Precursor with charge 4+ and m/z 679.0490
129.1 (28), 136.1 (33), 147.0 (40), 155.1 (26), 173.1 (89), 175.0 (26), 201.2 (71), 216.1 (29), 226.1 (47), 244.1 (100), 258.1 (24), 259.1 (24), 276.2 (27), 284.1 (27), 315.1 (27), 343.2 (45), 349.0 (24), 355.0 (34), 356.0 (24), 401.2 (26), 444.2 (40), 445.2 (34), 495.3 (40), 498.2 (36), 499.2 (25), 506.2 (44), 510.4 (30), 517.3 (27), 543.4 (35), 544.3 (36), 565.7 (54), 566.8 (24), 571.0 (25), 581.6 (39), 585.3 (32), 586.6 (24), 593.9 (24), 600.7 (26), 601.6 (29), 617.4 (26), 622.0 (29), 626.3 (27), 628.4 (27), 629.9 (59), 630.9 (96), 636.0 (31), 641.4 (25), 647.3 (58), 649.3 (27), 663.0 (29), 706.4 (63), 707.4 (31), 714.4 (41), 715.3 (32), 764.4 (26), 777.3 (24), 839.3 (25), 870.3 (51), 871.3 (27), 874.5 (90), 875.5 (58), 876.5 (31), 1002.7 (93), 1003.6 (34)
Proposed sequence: AENEVPS[Phospho]PASSHHSSNQPASLTEEK, probability 0.85; or AENEVPSPAS[Phospho]SHHSSNQPASLTEEK, probability 0.05
Modified residues: phosphorylation on S7; Chemical formula: C108H170N33O47P; Theoretical neutral mass: 2712.1664 Da; Mass error: +0.2 ppm; Matched intensity: 38%; Backbone bonds with an ion: 13 of 24; Protein match: Membrane-associated guanylate kinase, WW and PDZ domain-containing protein 1 (Magi1, Q6RHR9); Organism: Mus musculus
Ions assigned (first sequence): 147.0 = y1, 276.2 = y2, 506.2 = y4, 706.4 = y6, 777.3 = y7, 874.5 = y8, 1002.7 = y9, 714.4 = y13^2+, 870.3 = y16^2+, 201.2 = b2, 315.1 = b3, 444.2 = b4, 543.4 = b5, 129.1 = y1-18, 258.1 = y2-18, 259.1 = y2-17, 173.1 = a2, 707.4 = y6 M+1, 875.5 = y8 M+1, 1003.6 = y9 M+1

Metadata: Sample species: Mus musculus. Data were collected on Orbitrap Fusion Lumos. Low-resolution MS/MS; allow 0.5 m/z on fragment masses.